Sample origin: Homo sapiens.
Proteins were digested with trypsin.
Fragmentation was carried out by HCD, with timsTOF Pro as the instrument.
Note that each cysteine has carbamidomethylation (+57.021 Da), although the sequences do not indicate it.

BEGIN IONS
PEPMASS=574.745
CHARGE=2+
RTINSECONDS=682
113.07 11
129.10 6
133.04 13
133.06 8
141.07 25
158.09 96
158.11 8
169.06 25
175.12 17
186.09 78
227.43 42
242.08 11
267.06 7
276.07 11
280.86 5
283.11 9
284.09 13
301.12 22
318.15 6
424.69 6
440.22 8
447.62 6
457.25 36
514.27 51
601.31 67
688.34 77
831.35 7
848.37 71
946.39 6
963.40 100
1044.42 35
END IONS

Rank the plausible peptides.
* NADCSSGPGQR	very strong, 99%

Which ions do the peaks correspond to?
{"y1+": 175.12, "y4+": 457.25, "y5+": 514.27, "y6+": 601.31, "y7+": 688.34, "y8+": 848.37, "y8++": 424.69, "y9+": 963.40, "b2+": 186.09, "b3+": 301.12, "y4-NH3+": 440.22, "y8-NH3+": 831.35, "y9-NH3+": 946.39, "b2-NH3+": 169.06, "b3-H2O+": 283.11, "b3-NH3+": 284.09, "a2+": 158.09, "internal-DC": 276.07, "Imm-C(cam)": 133.04}

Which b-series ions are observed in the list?
b2 and b3.

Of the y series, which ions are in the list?
y1, y4, y5, y6, y7, y8 and y9.

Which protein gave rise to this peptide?
Cancer-related nucleoside-triphosphatase (NTPCR, Q9BSD7), residues 98 to 108.